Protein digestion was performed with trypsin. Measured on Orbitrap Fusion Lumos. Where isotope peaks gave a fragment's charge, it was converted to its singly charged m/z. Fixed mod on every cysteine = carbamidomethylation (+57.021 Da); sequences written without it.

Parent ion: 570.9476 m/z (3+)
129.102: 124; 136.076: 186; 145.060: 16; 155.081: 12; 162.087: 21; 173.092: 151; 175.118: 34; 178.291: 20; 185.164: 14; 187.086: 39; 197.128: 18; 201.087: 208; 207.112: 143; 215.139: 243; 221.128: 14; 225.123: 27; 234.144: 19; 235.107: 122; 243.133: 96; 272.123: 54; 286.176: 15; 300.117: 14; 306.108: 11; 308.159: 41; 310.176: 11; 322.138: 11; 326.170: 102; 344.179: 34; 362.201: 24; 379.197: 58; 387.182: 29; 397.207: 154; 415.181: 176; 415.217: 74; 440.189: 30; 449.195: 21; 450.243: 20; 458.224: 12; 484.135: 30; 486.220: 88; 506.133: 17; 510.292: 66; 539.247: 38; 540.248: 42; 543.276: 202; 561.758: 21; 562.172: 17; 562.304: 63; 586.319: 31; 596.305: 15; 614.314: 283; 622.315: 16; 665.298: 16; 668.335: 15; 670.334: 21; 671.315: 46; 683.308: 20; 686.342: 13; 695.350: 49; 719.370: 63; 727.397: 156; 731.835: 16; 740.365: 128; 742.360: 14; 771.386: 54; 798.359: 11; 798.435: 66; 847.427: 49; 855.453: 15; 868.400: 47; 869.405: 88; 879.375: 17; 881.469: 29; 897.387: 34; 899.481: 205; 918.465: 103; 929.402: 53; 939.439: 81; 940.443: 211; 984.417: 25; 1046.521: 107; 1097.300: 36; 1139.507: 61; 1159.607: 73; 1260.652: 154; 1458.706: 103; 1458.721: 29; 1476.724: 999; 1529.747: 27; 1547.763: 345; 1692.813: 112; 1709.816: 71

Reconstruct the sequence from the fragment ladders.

The precursor ion (m/z 570.9476, charge 3+) has a neutral mass of 1709.821 Da.

Start at 19.018 (water plus a proton) and follow the y series from the C-terminus:
y1 175.118: +156.100 = R
y? 719.370: +544.252 = a stretch that the mass alone does not identify
y? 847.427: +128.057 = Q
y? 918.465: +71.038 = A
y? 1046.521: +128.056 = Q
y? 1159.607: +113.086 = L/I
y? 1260.652: +101.045 = T
y? 1476.724: +216.072 = perhaps D + T, or E + S (order unknown)
y? 1547.763: +71.039 = A
Final y -> MH+: 163.07 = Y

The b-ion series, read from the N-terminus, with a start of 1.007 (one proton):
b2 235.107: +234.100 = perhaps A + Y, or F + S, or H + P (order unknown)
b3 322.138: +87.031 = S

From b 322.138, y 1260.652 and the neutral mass: 129.05 = E

Combined: YASETLQAQ(544.252 Da)R. These steps give only the mass of each gap. Each L may be isoleucine.

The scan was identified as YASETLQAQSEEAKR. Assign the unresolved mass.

544.252 = SEEAK (calculated 544.249)
Calculated mass 1709.822 Da; observed 1709.821 Da.

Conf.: 0.99
Explained peaks:
mz,ion
136.08,Imm-Y
173.09,EA-CO internal
175.12,y1
197.13,TL-H2O internal
201.09,EA internal
207.11,a2
215.14,TL internal
235.11,b2
308.16,y5-NH3(2+)
322.14,b3
326.17,ETL-H2O internal
344.18,ETL internal
458.22,EEAK internal
622.32,y11-NH3(2+)
686.34,y12-H2O(2+)
695.35,y12(2+)
719.37,y6
847.43,y7
918.47,y8
1046.52,y9
1159.61,y10
1260.65,y11
1458.72,y13-H2O
1476.72,y13
1529.75,y14-H2O
1547.76,y14